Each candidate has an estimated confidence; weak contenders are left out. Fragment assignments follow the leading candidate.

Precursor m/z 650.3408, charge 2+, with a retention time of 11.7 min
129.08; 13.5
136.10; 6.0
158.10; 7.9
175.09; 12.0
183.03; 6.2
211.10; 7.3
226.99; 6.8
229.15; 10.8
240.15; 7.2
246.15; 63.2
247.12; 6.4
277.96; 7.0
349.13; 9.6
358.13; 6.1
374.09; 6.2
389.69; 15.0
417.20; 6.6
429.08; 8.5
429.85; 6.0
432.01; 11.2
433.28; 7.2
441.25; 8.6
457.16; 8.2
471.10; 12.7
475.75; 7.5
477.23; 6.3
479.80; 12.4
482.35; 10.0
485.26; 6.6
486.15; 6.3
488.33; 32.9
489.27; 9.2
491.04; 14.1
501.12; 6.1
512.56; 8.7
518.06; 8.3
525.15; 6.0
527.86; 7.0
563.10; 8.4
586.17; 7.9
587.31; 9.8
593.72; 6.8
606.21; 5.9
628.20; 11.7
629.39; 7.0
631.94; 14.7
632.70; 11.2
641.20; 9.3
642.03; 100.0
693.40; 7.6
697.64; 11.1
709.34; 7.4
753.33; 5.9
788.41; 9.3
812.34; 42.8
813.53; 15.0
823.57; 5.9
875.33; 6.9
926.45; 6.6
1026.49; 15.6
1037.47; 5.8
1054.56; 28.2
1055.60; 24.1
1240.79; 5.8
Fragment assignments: y(2) (246.15); b(8) (812.34); y(4) (488.33); b(10) (1054.56); b(8) M+1 (813.53); a(1) (129.08); y(1) (175.09); y(2)-NH3 (229.15); y(7) (788.41); parent-H2O 2+ (641.20); y(4) M+1 (489.27); y(1)-NH3 (158.10); b(2)-NH3 (211.10); y(3)-NH3 (358.13); b(10)-NH3 (1037.47)
Hits:
#1 RAVANGQDLEAR, 0.90
Modified residues: none; Chemical formula: C52H90N20O19; Theoretical neutral mass: 1298.6691 Da; Share of listed intensity explained: 34%; Order taken from the database: R1-N5, G6-D8, L9-E10

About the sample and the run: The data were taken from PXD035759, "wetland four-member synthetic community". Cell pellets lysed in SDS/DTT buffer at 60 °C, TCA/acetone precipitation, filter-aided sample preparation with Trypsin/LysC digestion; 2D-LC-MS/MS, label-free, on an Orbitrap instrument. Experimental condition: organism: Ruminiclostridium cellulolyticum + Desulfovibrio vulgaris + Methanospirillum hungatei + Methanosaeta concilii; strain: H10 + Hildenborough + JF-1 + GP6; material: cells (quad-culture cell pellet); medium: modified VM medium with 10 g/L cellulose. Proteins were digested with trypsin. These are HCD spectra acquired on LTQ Orbitrap Elite. MS2 resolution: low (0.5 m/z tolerance).